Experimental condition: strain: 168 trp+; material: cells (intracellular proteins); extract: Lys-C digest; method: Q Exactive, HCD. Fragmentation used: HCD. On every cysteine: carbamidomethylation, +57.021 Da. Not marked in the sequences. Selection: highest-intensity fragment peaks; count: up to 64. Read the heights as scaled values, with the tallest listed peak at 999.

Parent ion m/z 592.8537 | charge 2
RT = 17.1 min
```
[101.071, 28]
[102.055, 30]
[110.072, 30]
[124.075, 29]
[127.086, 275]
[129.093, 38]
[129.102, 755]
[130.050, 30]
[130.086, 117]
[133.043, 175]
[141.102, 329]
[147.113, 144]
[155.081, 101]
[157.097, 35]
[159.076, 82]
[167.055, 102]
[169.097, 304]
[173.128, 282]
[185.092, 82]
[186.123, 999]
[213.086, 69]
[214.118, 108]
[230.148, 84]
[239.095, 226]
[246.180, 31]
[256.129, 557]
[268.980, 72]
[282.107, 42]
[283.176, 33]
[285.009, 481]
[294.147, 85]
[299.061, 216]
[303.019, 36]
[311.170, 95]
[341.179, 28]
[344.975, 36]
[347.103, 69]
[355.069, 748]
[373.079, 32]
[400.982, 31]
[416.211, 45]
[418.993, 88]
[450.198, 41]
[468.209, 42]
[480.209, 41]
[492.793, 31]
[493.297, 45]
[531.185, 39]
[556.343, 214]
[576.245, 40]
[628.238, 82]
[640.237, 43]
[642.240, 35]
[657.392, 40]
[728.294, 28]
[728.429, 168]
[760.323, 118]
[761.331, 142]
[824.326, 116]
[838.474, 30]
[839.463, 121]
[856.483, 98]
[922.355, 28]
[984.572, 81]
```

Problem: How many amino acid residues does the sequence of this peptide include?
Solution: It contains 12 residues.

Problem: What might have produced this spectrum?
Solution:
* TVKQATPGGVVK (confidence 0.99)

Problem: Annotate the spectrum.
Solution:
129.102 y1-H2O
173.128 a2
556.343 y6
728.429 y8
147.113 y1
839.463 y9-NH3
130.086 y1-NH3
856.483 y9
984.572 y10
657.392 y7
246.180 y2
492.793 y10++
838.474 y9-H2O
101.071 Q immonium

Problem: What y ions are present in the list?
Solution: y1, y2, y6, y7, y8, y9 and y10.

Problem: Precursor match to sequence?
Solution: Error +0.3 ppm vs. calculated m/z 592.8535.

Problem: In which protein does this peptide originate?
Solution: Large ribosomal subunit protein uL14 (rplN, P12875), residues 42 to 53.

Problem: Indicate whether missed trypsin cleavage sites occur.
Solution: Cleavage was missed after K3, for a total of 1.